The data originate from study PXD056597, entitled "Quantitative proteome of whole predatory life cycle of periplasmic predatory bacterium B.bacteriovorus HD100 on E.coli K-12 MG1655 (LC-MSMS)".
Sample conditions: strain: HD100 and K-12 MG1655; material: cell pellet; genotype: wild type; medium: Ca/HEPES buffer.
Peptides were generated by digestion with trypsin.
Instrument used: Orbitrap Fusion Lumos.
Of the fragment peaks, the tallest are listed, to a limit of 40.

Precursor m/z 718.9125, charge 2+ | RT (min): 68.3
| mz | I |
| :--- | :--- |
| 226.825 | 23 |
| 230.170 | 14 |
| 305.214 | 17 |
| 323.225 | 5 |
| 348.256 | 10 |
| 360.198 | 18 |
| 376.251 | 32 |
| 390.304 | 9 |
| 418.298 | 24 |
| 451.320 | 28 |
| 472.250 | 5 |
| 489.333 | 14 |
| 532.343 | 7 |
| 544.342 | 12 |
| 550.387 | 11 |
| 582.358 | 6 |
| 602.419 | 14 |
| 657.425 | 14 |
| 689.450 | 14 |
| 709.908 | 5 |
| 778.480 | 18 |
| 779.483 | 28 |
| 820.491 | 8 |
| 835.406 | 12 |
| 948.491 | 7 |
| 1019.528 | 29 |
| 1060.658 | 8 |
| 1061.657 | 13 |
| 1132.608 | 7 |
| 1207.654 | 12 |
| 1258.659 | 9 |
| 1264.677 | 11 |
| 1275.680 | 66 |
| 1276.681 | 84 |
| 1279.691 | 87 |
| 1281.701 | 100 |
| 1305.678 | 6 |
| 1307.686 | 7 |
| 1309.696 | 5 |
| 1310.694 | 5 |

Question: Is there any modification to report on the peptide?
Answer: Yes, it is modified: a TMTpro tag on the N-terminus.

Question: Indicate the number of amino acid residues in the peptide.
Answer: 10 amino acid residues.

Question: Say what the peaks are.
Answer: y7 835.406, y8 +L 948.491, y9 +A 1019.528, b1 +[TMTpro]-L 418.298, b2 +A 489.333, b3 +L 602.419, b4 +S 689.450, b5 +M 820.491, y4-NH3 472.250, a1 390.304, parent-H2O++ 709.908, cleaved tag 305.214

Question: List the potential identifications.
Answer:
#1 [TMTpro]-LALSMQNSLR (confident, 99%)

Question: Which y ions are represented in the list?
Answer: y7, y8 and y9.